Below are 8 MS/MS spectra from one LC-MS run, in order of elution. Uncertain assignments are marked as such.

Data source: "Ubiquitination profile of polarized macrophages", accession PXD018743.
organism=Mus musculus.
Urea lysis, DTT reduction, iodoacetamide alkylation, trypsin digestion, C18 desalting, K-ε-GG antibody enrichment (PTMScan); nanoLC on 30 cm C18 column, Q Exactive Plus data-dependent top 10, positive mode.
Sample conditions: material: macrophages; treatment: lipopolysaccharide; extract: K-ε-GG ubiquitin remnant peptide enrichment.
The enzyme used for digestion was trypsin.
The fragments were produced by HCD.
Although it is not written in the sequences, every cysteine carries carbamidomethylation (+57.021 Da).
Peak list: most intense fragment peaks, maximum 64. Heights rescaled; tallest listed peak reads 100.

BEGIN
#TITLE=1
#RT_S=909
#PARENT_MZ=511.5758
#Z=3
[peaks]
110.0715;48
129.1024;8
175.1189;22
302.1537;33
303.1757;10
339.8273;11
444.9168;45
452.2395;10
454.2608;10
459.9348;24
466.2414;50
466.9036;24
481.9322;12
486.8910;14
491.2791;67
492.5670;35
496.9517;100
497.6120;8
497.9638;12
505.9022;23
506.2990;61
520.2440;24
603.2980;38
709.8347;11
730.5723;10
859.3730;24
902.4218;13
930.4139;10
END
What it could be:
* K(gg)RECGNAHYQR, 90%
Matched peaks: 466.2414 y3; 110.0715 immonium H; 603.2980 y4; 302.1537 y4^2+; 859.3730 b6; 505.9022 parent-NH3^3+; 175.1189 y1; 902.4218 a7; 303.1757 y2; 930.4139 b7

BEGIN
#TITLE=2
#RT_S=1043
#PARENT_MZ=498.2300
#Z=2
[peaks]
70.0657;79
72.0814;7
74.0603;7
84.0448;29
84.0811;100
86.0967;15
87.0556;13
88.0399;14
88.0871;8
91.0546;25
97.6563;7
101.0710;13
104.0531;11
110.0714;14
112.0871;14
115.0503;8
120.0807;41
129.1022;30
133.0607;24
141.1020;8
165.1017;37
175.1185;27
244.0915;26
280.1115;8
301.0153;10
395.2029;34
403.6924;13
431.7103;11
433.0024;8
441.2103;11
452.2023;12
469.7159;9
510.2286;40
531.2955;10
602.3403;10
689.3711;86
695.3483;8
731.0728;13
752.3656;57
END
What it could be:
* DQK(gg)DGYR, 80%
Matched peaks: 752.3656 y5; 510.2286 y4; 395.2029 y3; 84.0448 immonium Q-NH3; 175.1185 y1; 244.0915 b2; 88.0399 a1; 112.0871 immonium R-NH3; 101.0710 immonium Q; 431.7103 y6-H2O^2+

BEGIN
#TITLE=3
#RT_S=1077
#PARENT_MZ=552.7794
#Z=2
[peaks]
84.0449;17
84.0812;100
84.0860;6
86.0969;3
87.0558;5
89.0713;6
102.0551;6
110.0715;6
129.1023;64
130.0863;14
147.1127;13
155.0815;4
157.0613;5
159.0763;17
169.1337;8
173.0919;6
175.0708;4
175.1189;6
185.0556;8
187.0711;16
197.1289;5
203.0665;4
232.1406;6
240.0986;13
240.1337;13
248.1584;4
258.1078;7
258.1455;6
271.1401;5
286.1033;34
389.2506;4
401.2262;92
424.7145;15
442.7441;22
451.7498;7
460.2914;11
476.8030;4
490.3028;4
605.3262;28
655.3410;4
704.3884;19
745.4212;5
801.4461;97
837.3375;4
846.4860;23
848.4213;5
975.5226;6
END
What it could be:
* DSTPVDK(gg)TK, 99%
Matched peaks: 84.0812 immonium K-NH3; 801.4461 y6; 401.2262 y6^2+; 129.1023 y1-H2O; 286.1033 b3-H2O; 605.3262 y4; 442.7441 y7-H2O^2+; 704.3884 y5; 130.0863 y1-NH3; 147.1127 y1; 185.0556 b2-H2O; 169.1337 int(PV-CO); 451.7498 y7^2+; 197.1289 int(PV); 655.3410 int(PVDK(gg)T); 175.0708 a2; 203.0665 b2; 490.3028 y3; 248.1584 y2

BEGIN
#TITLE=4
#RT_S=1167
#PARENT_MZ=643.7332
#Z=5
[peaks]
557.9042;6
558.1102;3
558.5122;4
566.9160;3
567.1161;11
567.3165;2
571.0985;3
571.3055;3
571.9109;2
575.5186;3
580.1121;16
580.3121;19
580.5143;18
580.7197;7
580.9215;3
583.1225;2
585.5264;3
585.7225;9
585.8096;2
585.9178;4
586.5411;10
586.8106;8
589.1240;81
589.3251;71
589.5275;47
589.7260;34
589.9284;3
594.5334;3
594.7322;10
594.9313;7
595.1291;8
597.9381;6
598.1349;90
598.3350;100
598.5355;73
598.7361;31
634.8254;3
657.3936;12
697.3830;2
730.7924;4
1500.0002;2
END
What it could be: unassigned

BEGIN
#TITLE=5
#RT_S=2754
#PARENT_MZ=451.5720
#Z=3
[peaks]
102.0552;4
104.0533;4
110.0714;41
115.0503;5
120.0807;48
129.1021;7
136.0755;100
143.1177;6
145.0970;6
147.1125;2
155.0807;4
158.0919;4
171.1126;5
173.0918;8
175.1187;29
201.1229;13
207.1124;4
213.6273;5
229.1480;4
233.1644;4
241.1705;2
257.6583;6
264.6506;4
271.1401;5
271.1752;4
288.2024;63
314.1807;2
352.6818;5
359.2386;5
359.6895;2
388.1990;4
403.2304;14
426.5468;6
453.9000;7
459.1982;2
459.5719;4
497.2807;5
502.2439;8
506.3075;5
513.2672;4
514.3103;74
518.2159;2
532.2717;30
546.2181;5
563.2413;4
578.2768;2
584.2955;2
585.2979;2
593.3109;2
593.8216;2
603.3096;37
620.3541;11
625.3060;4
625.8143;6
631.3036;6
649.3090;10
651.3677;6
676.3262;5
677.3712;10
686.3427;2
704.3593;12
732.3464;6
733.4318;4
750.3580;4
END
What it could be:
* LGLDNYYPK(gg)R, 35%
Matched peaks: 136.0755 immonium Y; 514.3103 y3; 175.1187 y1; 677.3712 y4; 257.6583 y3^2+; 143.1177 a2; 676.3262 b6; 171.1126 b2; 497.2807 y3-NH3; 158.0919 y1-NH3; 513.2672 b5

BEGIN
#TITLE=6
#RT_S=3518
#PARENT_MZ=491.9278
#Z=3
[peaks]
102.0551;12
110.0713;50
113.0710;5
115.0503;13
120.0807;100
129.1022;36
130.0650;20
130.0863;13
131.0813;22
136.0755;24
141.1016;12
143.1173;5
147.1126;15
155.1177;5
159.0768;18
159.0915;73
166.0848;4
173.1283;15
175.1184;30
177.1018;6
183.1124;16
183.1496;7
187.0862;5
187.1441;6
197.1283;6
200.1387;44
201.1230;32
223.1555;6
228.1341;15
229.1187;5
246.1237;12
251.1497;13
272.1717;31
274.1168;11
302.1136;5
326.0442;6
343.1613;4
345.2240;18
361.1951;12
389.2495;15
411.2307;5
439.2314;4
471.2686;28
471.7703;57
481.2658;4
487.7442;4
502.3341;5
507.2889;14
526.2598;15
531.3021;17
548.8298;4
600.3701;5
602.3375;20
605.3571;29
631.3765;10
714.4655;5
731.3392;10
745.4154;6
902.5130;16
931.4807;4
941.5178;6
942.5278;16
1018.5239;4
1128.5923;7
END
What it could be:
* NLDLSWNELK(gg)K, 99%
Matched peaks: 159.0915 immonium W; 200.1387 a2; 129.1022 y1-H2O; 147.1126 y1; 228.1341 b2; 389.2495 y2; 130.0863 y1-NH3; 102.0551 immonium E; 631.3765 y4; 745.4154 y5; 502.3341 y3; 1018.5239 y7; 343.1613 b3

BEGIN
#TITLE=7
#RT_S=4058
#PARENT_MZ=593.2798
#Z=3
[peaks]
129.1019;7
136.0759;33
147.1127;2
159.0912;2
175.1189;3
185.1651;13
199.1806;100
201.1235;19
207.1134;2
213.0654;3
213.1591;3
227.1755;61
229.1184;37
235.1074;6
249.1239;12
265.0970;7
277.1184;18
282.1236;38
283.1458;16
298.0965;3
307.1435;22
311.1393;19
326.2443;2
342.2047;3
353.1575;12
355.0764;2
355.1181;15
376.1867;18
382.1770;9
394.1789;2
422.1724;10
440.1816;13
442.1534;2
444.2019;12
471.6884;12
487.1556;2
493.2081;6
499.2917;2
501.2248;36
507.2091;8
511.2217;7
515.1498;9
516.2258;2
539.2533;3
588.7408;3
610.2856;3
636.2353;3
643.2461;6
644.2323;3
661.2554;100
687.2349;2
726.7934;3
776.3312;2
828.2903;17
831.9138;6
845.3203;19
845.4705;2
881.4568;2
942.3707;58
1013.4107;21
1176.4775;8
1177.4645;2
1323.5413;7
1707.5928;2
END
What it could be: no reliable match

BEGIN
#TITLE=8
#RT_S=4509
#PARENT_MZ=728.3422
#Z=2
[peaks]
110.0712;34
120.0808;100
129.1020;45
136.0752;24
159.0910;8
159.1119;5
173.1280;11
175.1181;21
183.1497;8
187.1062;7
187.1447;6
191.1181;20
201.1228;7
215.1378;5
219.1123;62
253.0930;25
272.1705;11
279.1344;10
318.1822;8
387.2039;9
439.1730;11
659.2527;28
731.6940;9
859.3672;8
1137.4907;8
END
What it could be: unknown